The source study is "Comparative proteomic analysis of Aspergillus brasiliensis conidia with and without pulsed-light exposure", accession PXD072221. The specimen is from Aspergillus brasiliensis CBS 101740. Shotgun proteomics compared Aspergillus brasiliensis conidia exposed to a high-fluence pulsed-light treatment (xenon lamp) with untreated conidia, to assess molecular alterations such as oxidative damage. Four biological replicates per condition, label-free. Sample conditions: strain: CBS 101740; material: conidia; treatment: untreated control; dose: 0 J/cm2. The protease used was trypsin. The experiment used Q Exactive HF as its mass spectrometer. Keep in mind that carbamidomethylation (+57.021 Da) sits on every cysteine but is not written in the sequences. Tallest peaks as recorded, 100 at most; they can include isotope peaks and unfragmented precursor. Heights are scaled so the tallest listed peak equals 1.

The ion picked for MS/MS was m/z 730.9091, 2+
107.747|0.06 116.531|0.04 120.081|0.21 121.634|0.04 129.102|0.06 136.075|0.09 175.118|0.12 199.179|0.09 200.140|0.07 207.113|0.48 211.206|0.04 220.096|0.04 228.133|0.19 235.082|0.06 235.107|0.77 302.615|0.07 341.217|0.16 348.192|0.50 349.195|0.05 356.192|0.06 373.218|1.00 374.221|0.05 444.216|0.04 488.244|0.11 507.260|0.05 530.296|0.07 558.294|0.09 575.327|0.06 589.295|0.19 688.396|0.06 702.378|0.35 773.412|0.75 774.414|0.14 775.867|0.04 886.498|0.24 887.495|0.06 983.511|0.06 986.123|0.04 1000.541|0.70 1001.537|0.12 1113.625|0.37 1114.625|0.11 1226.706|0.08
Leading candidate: SFIINLALTDPTR
Estimated probability: 99%
PTMs: none; Theoretical neutral mass: 1459.8035 Da; Mass error: +0.1 ppm; Matched intensity: 89%; Bond coverage: 10 of 12; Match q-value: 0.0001; Protein: Uncharacterized protein (ASPBRDRAFT_193969, A0A1L9UUE7); Protein positions: 160-172; Organism: Aspergillus brasiliensis; Precursor neutral mass: 1459.804 Da; Order taken from the database: S1-F2, P11-T12
Fragment ions:
373.218,y3
235.107,b2
773.412,y7
1000.541,y9
348.192,b3
207.113,a2
1113.625,y10
702.378,y6
886.498,y8
120.081,F immonium
589.295,y5
228.133,IN internal
341.217,IIN internal
774.414,y7 iso1
175.118,y1
1001.537,y9 iso1
488.244,y4
1114.625,y10 iso1
558.294,b5-NH3
1226.706,y11
200.140,IN-CO internal
983.511,y9-NH3
356.192,y3-NH3
887.495,y8 iso1
688.396,b6
349.195,b3 iso1
374.221,y3 iso1